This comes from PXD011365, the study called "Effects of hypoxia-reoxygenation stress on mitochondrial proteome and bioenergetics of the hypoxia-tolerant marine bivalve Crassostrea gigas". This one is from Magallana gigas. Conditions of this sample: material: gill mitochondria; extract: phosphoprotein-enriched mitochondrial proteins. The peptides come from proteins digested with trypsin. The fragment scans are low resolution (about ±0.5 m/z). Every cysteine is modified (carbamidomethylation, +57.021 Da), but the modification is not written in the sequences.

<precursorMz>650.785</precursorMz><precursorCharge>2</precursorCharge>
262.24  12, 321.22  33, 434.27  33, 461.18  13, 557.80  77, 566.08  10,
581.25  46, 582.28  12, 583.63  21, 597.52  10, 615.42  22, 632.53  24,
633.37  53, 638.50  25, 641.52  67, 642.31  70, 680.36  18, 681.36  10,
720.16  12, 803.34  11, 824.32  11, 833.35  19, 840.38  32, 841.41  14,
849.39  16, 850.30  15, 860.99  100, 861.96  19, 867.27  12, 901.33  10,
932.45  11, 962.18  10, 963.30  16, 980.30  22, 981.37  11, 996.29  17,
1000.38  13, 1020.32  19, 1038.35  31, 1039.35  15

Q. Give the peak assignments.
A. y3 (321.22), y4 (434.27), y5 (581.25), y6 (680.36), y7 (840.38), y8 (1000.38), y9(2+) (557.80), y10(2+) (615.42), b4 (461.18), b6 (720.16), b7 (867.27), b8 (980.30), b8-NH3 (963.30), precursor-H2O(2+) (641.52), y5 iso1 (582.28), y7 iso1 (841.41), b8 iso1 (981.37)

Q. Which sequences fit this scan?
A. ADNCCVFLSSK
Match probability: 0.99
Not ruled out: none in contention

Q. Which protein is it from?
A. Nardilysin (A0A8W8J0G1), residues 462 to 472; it is shared, with other genes numbering 1.